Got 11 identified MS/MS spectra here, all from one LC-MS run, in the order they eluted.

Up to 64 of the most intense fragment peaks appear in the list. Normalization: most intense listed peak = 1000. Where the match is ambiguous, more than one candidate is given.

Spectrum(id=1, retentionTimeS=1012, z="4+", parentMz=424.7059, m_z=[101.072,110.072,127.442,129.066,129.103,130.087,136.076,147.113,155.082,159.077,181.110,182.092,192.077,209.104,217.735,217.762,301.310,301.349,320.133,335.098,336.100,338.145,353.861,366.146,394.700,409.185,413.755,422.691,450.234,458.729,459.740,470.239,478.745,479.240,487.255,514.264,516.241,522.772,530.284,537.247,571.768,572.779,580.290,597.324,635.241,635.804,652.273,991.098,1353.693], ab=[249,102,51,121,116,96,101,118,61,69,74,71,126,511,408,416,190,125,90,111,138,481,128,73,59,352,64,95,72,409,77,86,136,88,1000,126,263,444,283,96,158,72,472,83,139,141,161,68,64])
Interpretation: AHEAQDAGYRMYRK
Reliability: 99%
Other possibilities: -
PTMs: none | Molecular formula: C72H110N24O22S | Monoisotopic mass: 1694.7947 Da | Explained intensity: 60% | Measured neutral mass: 1694.794 Da
What each peak is: imm. Q 101.072; imm. H 110.072; internal AG 129.066; y1-18 129.103; y1-17 130.087; imm. Y 136.076; y1 147.113; a2 181.110; b2 209.104; b3-18 320.133; b3 338.145; b4 409.185; y6-17^2+ 450.234; y7-17^2+ 478.745; y7^2+ 487.255; y8-17^2+ 514.264; y8^2+ 522.772; b5 537.247; y9-17^2+ 571.768; y9^2+ 580.290; y4 597.324; b6-17 635.241; y10-17^2+ 635.804; b6 652.273

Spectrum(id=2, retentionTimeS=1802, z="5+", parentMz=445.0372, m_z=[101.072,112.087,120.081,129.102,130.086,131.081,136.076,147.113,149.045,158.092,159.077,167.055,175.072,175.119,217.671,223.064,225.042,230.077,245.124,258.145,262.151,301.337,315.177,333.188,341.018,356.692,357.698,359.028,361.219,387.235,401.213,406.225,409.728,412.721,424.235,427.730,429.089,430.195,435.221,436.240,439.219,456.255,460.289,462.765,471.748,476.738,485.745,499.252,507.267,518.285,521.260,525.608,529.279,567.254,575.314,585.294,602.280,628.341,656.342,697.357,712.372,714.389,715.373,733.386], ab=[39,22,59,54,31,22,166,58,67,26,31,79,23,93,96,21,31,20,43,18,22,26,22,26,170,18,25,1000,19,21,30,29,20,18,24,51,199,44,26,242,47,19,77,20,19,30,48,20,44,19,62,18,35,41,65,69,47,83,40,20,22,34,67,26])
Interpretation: RQGNERQTAQQIVSHVQNK
Reliability: 90%
Other possibilities: -
PTMs: none | Molecular formula: C90H153N35O31 | Monoisotopic mass: 2220.1472 Da | Explained intensity: 16% | Measured neutral mass: 2220.150 Da
What each peak is: imm. Q 101.072; imm. R-17 112.087; y1-18 129.102; y1-17 130.086; y2^2+ 131.081; y1 147.113; y6^2+ 356.692; y7^2+ 406.225; b7^2+ 435.221; y8^2+ 462.765; b8-18^2+ 476.738; b8^2+ 485.745; y9-17^2+ 518.285; b9^2+ 521.260; b5-18 567.254; b10^2+ 585.294; b12-17^2+ 697.357; y6 712.372
Another precursor seems to contribute: SARDVVSR (2+), giving b2 159.077; y1 175.119; y2 262.151; b3 315.177; y3 361.219; y4 460.289; y5 575.314; b6 628.341; b7 715.373

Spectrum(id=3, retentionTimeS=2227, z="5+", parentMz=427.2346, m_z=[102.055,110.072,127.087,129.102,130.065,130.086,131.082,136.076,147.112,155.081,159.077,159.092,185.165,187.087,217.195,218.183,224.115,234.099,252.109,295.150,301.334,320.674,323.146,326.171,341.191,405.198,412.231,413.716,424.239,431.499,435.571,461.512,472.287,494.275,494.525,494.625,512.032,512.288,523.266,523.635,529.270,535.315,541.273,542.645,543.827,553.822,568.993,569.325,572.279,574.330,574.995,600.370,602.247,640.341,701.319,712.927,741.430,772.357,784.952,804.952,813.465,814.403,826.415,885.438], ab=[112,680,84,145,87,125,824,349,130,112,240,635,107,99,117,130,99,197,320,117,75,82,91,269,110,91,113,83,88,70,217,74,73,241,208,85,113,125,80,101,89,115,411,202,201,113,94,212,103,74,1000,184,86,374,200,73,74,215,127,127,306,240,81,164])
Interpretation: SAGGHPGSGPQLGTGRGTLRLR
Reliability: 90%
Other possibilities: -
PTMs: none | Molecular formula: C88H150N34O28 | Monoisotopic mass: 2131.1359 Da | Explained intensity: 40% | Measured neutral mass: 2131.137 Da
What each peak is: imm. H 110.072; a2 131.082; b2 159.077; internal GGH 252.109; internal AGGH 323.146; y14^3+ 494.625; y15^3+ 523.635; y10-17^2+ 535.315; y16^3+ 542.645; y10^2+ 543.827; y17^3+ 574.995; y11^2+ 600.370; y13^2+ 712.927; y14^2+ 741.430; y15^2+ 784.952; y16-17^2+ 804.952; y16^2+ 813.465

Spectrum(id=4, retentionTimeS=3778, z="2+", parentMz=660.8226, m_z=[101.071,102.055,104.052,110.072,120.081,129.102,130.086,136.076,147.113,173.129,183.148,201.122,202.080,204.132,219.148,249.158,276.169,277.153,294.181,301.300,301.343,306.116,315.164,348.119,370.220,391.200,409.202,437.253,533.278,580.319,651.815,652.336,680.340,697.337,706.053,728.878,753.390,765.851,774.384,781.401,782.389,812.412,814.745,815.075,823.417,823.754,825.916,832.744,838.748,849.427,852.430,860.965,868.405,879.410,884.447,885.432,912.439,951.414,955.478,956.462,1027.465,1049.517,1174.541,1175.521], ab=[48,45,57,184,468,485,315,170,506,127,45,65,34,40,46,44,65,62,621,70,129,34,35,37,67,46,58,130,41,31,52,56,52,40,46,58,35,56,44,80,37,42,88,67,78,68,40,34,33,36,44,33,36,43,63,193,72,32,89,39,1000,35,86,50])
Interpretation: VNRYFTMDFK
Reliability: 99%
Other possibilities: -
PTMs: none | Molecular formula: C61H89N15O16S | Monoisotopic mass: 1319.6332 Da | Explained intensity: 63% | Measured neutral mass: 1319.631 Da
What each peak is: imm. M 104.052; imm. F 120.081; y1-18 129.102; y1-17 130.086; imm. Y 136.076; y1 147.113; y2-18 276.169; y2-17 277.153; y2 294.181; b3 370.220; b6^2+ 391.200; y3 409.202; b4 533.278; parent-18^2+ 651.815; b5 680.340; b6 781.401; a7 884.447; b7 912.439; y7 951.414; b8 1027.465; b9 1174.541

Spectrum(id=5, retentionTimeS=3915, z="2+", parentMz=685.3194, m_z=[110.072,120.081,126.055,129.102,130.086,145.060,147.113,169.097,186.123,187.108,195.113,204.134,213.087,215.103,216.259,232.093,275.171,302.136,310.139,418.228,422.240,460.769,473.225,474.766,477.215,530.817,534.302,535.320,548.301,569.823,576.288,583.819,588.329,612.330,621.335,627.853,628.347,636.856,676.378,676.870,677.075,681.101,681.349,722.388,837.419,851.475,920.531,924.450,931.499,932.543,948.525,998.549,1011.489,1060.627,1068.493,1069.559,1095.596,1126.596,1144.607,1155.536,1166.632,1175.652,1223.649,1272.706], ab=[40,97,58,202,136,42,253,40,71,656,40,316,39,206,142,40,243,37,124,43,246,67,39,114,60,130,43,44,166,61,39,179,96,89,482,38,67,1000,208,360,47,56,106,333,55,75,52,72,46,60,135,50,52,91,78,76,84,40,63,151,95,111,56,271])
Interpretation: DVSGSSDPYCLVK
Reliability: 99%
Other possibilities: -
PTMs: none | Molecular formula: C58H92N14O22S | Monoisotopic mass: 1368.6231 Da | Explained intensity: 28% | Measured neutral mass: 1368.624 Da
What each peak is: y1-18 129.102; y1-17 130.086; y1 147.113; a2 187.108; b2 215.103; internal SGS 232.093; b3 302.136; internal PYCL 477.215; internal PYCLV 576.288; y6 722.388; y7 837.419; y8 924.450; y9 1011.489; y10 1068.493; y11 1155.536

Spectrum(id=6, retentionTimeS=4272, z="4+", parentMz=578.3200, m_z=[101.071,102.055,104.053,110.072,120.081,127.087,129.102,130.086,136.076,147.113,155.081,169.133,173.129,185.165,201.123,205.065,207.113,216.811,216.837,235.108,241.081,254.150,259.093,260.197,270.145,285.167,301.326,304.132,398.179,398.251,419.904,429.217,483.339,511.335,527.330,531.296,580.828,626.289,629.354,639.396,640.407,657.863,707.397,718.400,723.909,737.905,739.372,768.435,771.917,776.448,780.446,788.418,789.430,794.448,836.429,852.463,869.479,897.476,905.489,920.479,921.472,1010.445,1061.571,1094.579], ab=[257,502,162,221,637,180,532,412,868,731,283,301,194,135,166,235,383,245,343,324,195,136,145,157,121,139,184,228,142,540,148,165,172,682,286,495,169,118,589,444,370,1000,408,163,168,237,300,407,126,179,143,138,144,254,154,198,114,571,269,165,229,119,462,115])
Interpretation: RQLLQEEVGPVGVETMRQLK
Reliability: 99%
Other possibilities: -
PTMs: none | Molecular formula: C99H172N30O31S | Monoisotopic mass: 2309.2525 Da | Explained intensity: 59% | Measured neutral mass: 2309.251 Da
What each peak is: imm. Q 101.071; imm. E 102.055; imm. M 104.053; internal GP-28 127.087; y1-18 129.102; y1-17 130.086; y1 147.113; internal GP 155.081; internal EE-18 241.081; internal VGP 254.150; internal EE 259.093; y2 260.197; b2 285.167; b3 398.251; y11^3+ 419.904; a4 483.339; b4 511.335; y4-17 527.330; y9^2+ 531.296; y10^2+ 580.828; y11^2+ 629.354; b5 639.396; y12^2+ 657.863; y13^2+ 707.397; b6 768.435; y14^2+ 771.917; y6 776.448; y15^2+ 836.429; a7 869.479; b7 897.476; y7 905.489; y9 1061.571

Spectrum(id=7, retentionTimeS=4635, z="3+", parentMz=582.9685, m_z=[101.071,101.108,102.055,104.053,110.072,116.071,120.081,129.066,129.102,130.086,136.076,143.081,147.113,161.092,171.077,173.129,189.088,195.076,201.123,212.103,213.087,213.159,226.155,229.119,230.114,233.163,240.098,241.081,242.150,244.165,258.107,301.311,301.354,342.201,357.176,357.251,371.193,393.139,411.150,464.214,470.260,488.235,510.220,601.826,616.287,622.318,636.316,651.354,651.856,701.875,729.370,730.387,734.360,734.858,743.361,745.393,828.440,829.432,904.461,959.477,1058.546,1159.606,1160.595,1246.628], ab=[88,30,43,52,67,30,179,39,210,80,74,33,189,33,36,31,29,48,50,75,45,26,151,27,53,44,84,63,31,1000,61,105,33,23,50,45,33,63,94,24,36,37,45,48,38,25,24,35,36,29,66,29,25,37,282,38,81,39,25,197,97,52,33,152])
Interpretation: QESTVMVLRNMVDPK
Reliability: 90%
Other possibilities: -
PTMs: none | Molecular formula: C73H127N21O24S2 | Monoisotopic mass: 1745.8804 Da | Explained intensity: 57% | Measured neutral mass: 1745.884 Da
What each peak is: a1 101.071; imm. K 101.108; imm. E 102.055; imm. M 104.053; y1-18 129.102; y1-17 130.086; y1 147.113; internal ST-28 161.092; internal ST-18 171.077; internal TV-28 173.129; internal ST 189.088; internal TV 201.123; internal DP 213.087; internal VL 213.159; y2-18 226.155; a2 230.114; b2-18 240.098; b2-17 241.081; y2 244.165; b2 258.107; y10^2+ 601.826; b11-18^2+ 636.316; y11^2+ 651.354; y11^2+ M+1 651.856; y12^2+ 701.875; b13-18^2+ 743.361; y13^2+ 745.393

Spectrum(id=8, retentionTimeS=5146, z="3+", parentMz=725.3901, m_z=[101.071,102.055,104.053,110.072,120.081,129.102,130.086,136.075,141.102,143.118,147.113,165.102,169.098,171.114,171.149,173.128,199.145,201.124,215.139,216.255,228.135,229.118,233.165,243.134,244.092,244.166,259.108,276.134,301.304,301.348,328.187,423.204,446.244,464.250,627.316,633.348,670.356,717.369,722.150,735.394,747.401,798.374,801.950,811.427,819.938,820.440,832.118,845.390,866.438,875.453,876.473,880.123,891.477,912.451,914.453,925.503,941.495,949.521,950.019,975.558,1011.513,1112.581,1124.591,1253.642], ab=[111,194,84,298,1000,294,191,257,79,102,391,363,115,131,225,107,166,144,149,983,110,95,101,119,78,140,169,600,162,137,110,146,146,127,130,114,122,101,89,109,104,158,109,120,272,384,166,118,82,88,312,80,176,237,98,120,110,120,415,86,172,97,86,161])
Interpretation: FQFIGIENIHVMRNSLQK
Reliability: 90%
Other possibilities: -
PTMs: none | Molecular formula: C98H156N28O26S | Monoisotopic mass: 2173.1466 Da | Explained intensity: 44% | Measured neutral mass: 2173.148 Da
What each peak is: imm. Q 101.071; imm. E 102.055; imm. M 104.053; imm. H 110.072; imm. F 120.081; y1-18 129.102; y1-17 130.086; y1 147.113; b2-17 259.108; b2 276.134; b3 423.204; y11^2+ 670.356; y14-17^2+ 811.427; y14^2+ 819.938; y14^2+ M+1 820.440; y7 876.473; b16-18^2+ 941.495; y16^2+ 950.019; y8 975.558; y9 1112.581

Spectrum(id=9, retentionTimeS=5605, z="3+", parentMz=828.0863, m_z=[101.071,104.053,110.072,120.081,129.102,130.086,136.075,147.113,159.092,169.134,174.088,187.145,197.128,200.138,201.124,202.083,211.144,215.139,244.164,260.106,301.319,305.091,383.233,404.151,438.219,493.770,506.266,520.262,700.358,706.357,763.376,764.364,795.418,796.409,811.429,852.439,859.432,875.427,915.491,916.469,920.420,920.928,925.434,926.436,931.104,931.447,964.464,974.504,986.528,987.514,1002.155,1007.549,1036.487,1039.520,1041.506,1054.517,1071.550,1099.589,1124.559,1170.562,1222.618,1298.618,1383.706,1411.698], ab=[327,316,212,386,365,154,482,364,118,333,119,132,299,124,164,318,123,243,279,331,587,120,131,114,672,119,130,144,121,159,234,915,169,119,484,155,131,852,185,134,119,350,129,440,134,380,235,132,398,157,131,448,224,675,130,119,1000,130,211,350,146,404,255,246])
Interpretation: YTQRVDYIMQLPVPM(ox)DAALNK
Reliability: 90%
Other possibilities: -
PTMs: oxidation on M15 | Molecular formula: C110H176N28O33S2 | Monoisotopic mass: 2481.2396 Da | Explained intensity: 49% | Measured neutral mass: 2481.237 Da
What each peak is: imm. Q 101.071; imm. M 104.053; y1-18 129.102; y1-17 130.086; imm. Y 136.075; y1 147.113; y8^2+ 438.219; b8^2+ 520.262; b11^2+ 706.357; b6 763.376; b13-18^2+ 795.418; y8-64 811.429; y8 875.427; b7 926.436; y9 974.504; y10-64 1007.549; b8 1039.520; y10-17 1054.517; y10 1071.550; b9 1170.562; b10 1298.618; a11 1383.706; b11 1411.698

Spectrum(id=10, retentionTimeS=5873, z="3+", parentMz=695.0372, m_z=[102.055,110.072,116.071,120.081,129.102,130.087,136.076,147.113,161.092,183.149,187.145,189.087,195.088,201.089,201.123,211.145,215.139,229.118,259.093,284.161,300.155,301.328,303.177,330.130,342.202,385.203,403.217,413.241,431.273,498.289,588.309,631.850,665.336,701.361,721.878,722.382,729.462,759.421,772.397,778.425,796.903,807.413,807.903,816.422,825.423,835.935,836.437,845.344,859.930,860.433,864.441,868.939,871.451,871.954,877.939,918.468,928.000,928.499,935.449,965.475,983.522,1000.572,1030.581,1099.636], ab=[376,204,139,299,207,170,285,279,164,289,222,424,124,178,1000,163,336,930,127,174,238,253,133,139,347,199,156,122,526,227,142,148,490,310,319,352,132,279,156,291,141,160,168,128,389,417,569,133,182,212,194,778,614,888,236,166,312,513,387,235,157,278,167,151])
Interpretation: DLLADLIGCQRLPEDQRK
Reliability: 99%
Other possibilities: -
PTMs: none | Molecular formula: C88H151N27O29S | Monoisotopic mass: 2082.0892 Da | Explained intensity: 49% | Measured neutral mass: 2082.090 Da
What each peak is: imm. E 102.055; y1-18 129.102; y1-17 130.087; y1 147.113; a2 201.123; b2 229.118; internal LAD 300.155; b3 342.202; b4 413.241; y3 431.273; y11^2+ 665.336; y12^2+ 721.878; y12^2+ M+1 722.382; y6 772.397; y13^2+ 778.425; y14^2+ 835.935; y14^2+ M+1 836.437; y15^2+ 871.451; y15^2+ M+1 871.954; y16^2+ 928.000; y16^2+ M+1 928.499
Another precursor seems to contribute: STITIVAEEVSGTNDYVQLTFRAHK (4+), giving b2 189.087; b4 403.217; y6 759.421; y8 1000.572; y9 1099.636

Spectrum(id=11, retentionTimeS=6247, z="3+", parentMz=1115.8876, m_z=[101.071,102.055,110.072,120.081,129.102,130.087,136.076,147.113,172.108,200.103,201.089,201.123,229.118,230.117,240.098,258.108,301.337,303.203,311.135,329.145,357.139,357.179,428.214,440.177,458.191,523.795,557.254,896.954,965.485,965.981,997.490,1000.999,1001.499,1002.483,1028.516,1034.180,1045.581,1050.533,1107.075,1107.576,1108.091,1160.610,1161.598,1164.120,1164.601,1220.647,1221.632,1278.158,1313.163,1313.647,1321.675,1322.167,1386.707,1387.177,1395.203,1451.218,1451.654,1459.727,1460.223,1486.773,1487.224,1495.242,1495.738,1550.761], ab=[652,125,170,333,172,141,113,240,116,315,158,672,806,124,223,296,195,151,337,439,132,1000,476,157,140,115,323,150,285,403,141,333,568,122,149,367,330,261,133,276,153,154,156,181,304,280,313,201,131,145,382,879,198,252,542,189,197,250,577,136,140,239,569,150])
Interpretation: VEQAEFSDLNLVAHANGGFSVDMEVLRNGVK
Reliability: 99%
Other possibilities: -
PTMs: none | Molecular formula: C145H229N41O48S | Monoisotopic mass: 3344.6459 Da | Explained intensity: 82% | Measured neutral mass: 3344.641 Da
What each peak is: imm. Q 101.071; imm. E 102.055; imm. H 110.072; imm. F 120.081; y1-18 129.102; y1-17 130.087; y1 147.113; internal QA-28 172.108; internal QA 200.103; internal AE 201.089; a2 201.123; b2 229.118; internal EQ-18 240.098; internal EQ 258.108; y3 303.203; internal EQA-18 311.135; internal EQA 329.145; b3 357.179; b4 428.214; internal EQAE 458.191; b5 557.254; y17^2+ 896.954; y18^2+ 965.485; y18^2+ M+1 965.981; y19^2+ 1000.999; y19^2+ M+1 1001.499; y9 1045.581; y20^2+ 1050.533; y21^2+ 1107.075; y21^2+ M+1 1107.576; y10 1160.610; y23^2+ 1220.647; y24^2+ 1278.158; y25-17^2+ 1313.163; y25^2+ 1321.675; y25^2+ M+1 1322.167; y26-17^2+ 1386.707; b26^2+ 1387.177; y26^2+ 1395.203; y27-17^2+ 1451.218; y27^2+ 1459.727; y27^2+ M+1 1460.223; y28^2+ 1495.242; y28^2+ M+1 1495.738; b29^2+ 1550.761

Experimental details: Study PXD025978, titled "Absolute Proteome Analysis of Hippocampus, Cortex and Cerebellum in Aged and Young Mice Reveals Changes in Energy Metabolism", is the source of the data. Species: Mus musculus. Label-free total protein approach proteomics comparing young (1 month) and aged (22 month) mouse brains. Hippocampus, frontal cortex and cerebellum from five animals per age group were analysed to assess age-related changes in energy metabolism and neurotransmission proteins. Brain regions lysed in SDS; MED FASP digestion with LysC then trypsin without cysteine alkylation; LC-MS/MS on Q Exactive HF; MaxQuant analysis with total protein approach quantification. Sample conditions: strain: C57BL/10J; extract: SDS lysate, MED FASP LysC and trypsin digest. The proteins were cleaved with trypsin. The instrument in this experiment was Q Exactive HF; ions were fragmented by HCD.